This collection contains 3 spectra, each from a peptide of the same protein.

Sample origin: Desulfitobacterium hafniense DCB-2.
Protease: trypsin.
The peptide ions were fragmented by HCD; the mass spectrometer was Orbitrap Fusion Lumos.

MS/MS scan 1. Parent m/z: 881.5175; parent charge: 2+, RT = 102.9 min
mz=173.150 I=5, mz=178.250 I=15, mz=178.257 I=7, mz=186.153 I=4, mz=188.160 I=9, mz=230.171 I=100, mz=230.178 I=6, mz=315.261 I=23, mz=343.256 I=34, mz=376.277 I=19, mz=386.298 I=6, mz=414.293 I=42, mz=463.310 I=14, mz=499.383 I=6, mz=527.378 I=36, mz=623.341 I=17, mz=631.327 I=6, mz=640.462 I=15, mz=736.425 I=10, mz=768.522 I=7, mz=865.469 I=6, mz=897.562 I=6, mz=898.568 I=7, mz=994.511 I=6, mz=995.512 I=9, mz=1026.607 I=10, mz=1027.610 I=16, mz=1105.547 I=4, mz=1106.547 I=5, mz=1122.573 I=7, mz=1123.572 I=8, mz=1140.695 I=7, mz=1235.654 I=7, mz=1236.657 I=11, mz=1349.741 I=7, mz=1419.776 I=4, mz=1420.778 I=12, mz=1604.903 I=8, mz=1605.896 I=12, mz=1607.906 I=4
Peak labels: whole tag (230.171); a1 (315.261); b1 (343.256); y1 (376.277); a2 (386.298); b2 (414.293); y2 (463.310); a3 (499.383); b3 (527.378); y3 (623.341); b4 (640.462); y4 (736.425); b5 (768.522); y5 (865.469); b6 (897.562); b6 isotope (898.568); y6 (994.511); b7 (1026.607); y7-NH3 (1105.547); y7-NH3 isotope (1106.547); y7 (1122.573); y7 isotope (1123.572); y8 (1235.654); y10 (1419.776)
Putative peptide: (tmt)-IALIQEEIC(cam)SK(tmt)
Probability correct: 0.99
Could also be: nothing close

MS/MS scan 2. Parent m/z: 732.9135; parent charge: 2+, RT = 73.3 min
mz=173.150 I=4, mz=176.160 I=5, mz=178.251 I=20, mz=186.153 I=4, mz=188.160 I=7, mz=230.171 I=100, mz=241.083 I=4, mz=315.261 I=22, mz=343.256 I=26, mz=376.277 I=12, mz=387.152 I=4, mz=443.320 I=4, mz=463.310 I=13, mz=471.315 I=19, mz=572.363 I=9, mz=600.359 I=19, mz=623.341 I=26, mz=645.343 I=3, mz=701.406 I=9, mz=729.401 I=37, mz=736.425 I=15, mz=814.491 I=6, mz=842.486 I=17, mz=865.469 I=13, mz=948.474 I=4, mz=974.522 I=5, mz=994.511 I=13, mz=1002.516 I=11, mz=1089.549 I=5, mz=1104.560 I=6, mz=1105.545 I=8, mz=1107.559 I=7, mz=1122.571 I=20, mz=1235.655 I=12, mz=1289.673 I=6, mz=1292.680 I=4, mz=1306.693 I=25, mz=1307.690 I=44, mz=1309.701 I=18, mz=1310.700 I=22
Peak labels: whole tag (230.171); a1 (315.261); b1 (343.256); y1 (376.277); int QEE (387.152); a2 (443.320); y2 (463.310); b2 (471.315); a3 (572.363); b3 (600.359); y3 (623.341); a4 (701.406); b4 (729.401); y4 (736.425); a5 (814.491); b5 (842.486); y5 (865.469); a6 (974.522); y6 (994.511); b6 (1002.516); b7 (1089.549); y7-H2O (1104.560); y7-NH3 (1105.545); y7 (1122.571)
Putative peptide: (tmt)-IQEEIC(cam)SK(tmt)
Probability correct: 0.99
Could also be: nothing close

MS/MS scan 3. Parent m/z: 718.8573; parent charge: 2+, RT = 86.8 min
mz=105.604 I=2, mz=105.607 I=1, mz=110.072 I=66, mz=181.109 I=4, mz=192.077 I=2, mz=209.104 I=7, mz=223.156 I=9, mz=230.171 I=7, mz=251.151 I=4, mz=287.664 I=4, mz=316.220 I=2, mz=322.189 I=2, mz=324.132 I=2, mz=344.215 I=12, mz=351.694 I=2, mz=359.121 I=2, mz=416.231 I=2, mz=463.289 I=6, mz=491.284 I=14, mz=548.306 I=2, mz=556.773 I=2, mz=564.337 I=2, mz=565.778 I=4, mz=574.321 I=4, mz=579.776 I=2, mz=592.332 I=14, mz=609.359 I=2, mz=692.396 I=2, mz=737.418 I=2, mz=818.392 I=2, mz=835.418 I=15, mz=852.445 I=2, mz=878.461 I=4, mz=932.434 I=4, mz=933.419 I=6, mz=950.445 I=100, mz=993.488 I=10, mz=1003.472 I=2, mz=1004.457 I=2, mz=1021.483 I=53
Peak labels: immonium H (110.072); int AH-CO (181.109); int AH (209.104); int HI-CO (223.156); whole tag (230.171); int HI (251.151); a1 (316.220); int AHI (322.189); int DAH (324.132); b1 (344.215); int QDD (359.121); y3 (416.231); a2 (463.289); b2 (491.284); a3 (564.337); b3-H2O (574.321); b8 2+ (579.776); b3 (592.332); b5-NH3 (818.392); b5 (835.418); b6-H2O (932.434); b6-NH3 (933.419); b6 (950.445); a7 (993.488); b7-H2O (1003.472); b7-NH3 (1004.457); b7 (1021.483)
Putative peptide: (tmt)-NFTQDDAHIF
Probability correct: 0.99
Could also be: nothing close

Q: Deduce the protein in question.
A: Threonine--tRNA ligase (thrS, B8FZH0).

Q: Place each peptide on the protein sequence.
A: NFTQDDAHIF (378-387), IALIQEEICSK (625-635), IQEEICSK (628-635).

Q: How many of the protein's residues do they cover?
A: Residue count: 21 covered of 639 total (3%).